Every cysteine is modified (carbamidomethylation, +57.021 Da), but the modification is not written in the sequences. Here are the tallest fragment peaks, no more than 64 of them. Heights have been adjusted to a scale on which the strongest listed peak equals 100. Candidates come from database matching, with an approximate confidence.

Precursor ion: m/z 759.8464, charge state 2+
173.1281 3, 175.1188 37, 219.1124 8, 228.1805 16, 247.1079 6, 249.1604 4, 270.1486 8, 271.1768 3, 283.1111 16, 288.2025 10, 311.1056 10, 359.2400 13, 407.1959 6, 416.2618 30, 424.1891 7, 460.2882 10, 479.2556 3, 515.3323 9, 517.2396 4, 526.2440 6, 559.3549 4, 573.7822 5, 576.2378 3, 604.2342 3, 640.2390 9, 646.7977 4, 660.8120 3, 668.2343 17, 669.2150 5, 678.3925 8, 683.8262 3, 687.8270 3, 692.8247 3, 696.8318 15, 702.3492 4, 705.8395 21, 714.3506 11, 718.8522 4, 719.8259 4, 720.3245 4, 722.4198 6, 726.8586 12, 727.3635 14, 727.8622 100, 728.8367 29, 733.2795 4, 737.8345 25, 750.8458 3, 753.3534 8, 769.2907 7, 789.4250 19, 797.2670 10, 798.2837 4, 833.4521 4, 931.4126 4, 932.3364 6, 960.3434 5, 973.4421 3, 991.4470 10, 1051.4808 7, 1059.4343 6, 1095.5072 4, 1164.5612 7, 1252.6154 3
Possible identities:
- M(+15.99)YLGYEYVTAIR + an aluminium ion in place of three protons (+23.958 Da) (site open), highly likely
Protein match: Serotransferrin (TF, P02787) | Precursor neutral mass: 1517.678 Da
Labelled peaks:
173.1281 3 (n/a), 175.1188 37 (y1), 219.1124 8 (n/a), 228.1805 16 (n/a), 247.1079 6 (b2-CH4SO), 249.1604 4 (n/a), 270.1486 8 (n/a), 271.1768 3 (y2-NH3), 283.1111 16 (a2), 288.2025 10 (y2), 311.1056 10 (b2), 359.2400 13 (y3), 407.1959 6 (n/a), 416.2618 30 (n/a), 424.1891 7 (b3), 460.2882 10 (y4), 479.2556 3 (n/a), 515.3323 9 (n/a), 517.2396 4 (n/a), 526.2440 6 (n/a), 559.3549 4 (y5), 573.7822 5 (n/a), 576.2378 3 (n/a), 604.2342 3 (n/a), 640.2390 9 (n/a), 646.7977 4 (n/a), 660.8120 3 (n/a), 668.2343 17 (n/a), 669.2150 5 (n/a), 678.3925 8 (n/a), 683.8262 3 (n/a), 687.8270 3 (n/a), 692.8247 3 (n/a), 696.8318 15 (n/a), 702.3492 4 (n/a), 705.8395 21 (n/a), 714.3506 11 (n/a), 718.8522 4 (n/a), 719.8259 4 (n/a), 720.3245 4 (n/a), 722.4198 6 (y6), 726.8586 12 (n/a), 727.3635 14 (n/a), 727.8622 100 (n/a), 728.8367 29 (n/a), 733.2795 4 (b6-CH4SO), 737.8345 25 (n/a), 750.8458 3 (prec-H2O++), 753.3534 8 (n/a), 769.2907 7 (n/a), 789.4250 19 (n/a), 797.2670 10 (b6), 798.2837 4 (n/a), 833.4521 4 (n/a), 931.4126 4 (n/a), 932.3364 6 (n/a), 960.3434 5 (b7), 973.4421 3 (n/a), 991.4470 10 (n/a), 1051.4808 7 (n/a), 1059.4343 6 (n/a), 1095.5072 4 (y9), 1164.5612 7 (n/a), 1252.6154 3 (n/a)

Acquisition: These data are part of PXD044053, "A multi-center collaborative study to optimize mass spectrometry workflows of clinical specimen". The sample material stems from Homo sapiens. The proteins underwent trypsin digestion. The experiment used HCD for fragmentation.